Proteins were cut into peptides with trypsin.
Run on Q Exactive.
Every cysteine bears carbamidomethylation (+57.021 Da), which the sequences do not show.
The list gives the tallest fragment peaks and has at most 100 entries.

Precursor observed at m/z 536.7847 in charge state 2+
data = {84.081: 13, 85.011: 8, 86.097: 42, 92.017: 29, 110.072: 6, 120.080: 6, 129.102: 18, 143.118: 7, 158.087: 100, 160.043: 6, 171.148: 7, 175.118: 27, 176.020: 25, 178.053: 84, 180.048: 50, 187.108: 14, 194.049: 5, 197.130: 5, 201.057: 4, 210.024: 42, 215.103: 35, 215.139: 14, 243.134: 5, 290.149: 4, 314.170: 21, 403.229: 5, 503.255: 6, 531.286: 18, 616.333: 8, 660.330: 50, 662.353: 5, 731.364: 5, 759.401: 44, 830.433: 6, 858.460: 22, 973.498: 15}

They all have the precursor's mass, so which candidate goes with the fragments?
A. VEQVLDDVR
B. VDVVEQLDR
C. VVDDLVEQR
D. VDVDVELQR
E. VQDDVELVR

Candidate B. b and y ions that find a matching peak: 2 for A, 10 for B, 5 for C, 6 for D and 2 for E.

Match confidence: 99%
Fragment annotation: y5 = 660.330; y6 = 759.401; imm. L/I = 86.097; b2 = 215.103; y1 = 175.118; y7 = 858.460; b3 = 314.170; y4 = 531.286; y8 = 973.498; a2 = 187.108; y3 = 403.229; y2 = 290.149